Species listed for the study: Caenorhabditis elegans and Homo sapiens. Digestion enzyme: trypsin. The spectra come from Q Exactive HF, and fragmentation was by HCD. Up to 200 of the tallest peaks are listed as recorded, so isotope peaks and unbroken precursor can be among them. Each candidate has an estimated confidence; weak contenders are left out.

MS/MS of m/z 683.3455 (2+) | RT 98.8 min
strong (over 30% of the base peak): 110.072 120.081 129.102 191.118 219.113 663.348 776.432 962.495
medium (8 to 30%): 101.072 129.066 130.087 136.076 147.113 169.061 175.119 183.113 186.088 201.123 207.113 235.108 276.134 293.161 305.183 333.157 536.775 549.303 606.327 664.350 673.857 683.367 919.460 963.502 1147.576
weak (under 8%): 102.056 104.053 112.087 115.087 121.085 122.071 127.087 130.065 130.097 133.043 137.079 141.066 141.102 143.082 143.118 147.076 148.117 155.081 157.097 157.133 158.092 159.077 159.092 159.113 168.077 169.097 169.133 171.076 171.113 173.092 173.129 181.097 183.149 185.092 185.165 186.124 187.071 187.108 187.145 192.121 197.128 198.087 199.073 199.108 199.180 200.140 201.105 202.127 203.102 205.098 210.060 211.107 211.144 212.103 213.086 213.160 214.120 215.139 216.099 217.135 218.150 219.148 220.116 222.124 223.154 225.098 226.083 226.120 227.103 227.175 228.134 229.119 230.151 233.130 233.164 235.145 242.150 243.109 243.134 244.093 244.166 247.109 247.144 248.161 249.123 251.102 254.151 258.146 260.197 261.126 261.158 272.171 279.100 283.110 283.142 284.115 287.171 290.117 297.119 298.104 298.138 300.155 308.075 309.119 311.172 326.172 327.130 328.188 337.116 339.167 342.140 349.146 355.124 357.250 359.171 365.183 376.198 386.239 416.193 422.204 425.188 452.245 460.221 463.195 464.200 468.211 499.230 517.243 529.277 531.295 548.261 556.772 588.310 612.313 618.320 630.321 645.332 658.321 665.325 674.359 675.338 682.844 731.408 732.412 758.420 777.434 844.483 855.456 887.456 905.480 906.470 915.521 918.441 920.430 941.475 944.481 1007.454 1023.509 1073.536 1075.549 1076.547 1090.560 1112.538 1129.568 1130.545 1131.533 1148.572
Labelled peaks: 101.072 imm(Q); 102.056 imm(E); 120.081 imm(F); 121.085 imm(F) 13C; 127.087 int(GP-28); 129.102 y1-18; 130.087 y1-17; 141.066 int(GT-18); 143.118 int(LG-28); 147.113 y1; 148.117 y1 13C; 155.081 int(GP); 158.092 int(GQ-28); 159.077 int(GT); 169.061 int(GE-18); 171.113 int(LG); 186.088 int(GQ); 187.071 int(GE); 191.118 a2; 192.121 a2 13C; 201.105 b2-18; 205.098 int(FG); 212.103 int(GGP); 215.139 int(EL-28); 219.113 b2; 220.116 b2 13C; 228.134 int(LGG); 230.151 y2-18; 243.109 int(GQG); 243.134 int(EL); 248.161 y2; 276.134 b3; 287.171 y3-18; 300.155 int(GEL); 305.183 y3; 333.157 int(FGQ); 359.171 int(GGPF); 531.295 y5-18; 536.775 y11-18(2+); 549.303 y5; 588.310 y6-18; 606.327 y6; 645.332 y7-18; 663.348 y7; 664.350 y7 13C; 758.420 y8-18; 776.432 y8; 777.434 y8 13C; 887.456 y9-18; 905.480 y9; 944.481 y10-18; 962.495 y10; 963.502 y10 13C; 1073.536 y11-17; 1090.560 y11; 1129.568 y12-18; 1130.545 y12-17; 1147.576 y12; 1148.572 y12 13C
Call: AFGQGELGGPFGTK
Match probability: 0.99
Mods: none
Molecular formula: C62H92N16O19
Monoisotopic mass: 1364.6725 Da
Precursor error: +2.9 ppm
Explained intensity: 56%
Backbone bonds with an ion: 11 of 13
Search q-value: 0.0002
Protein match: Calx-beta domain-containing protein (ncx-3, G5ECW0)
Organism: Caenorhabditis elegans
Residues the ladder does not order: A1-F2, P10-F11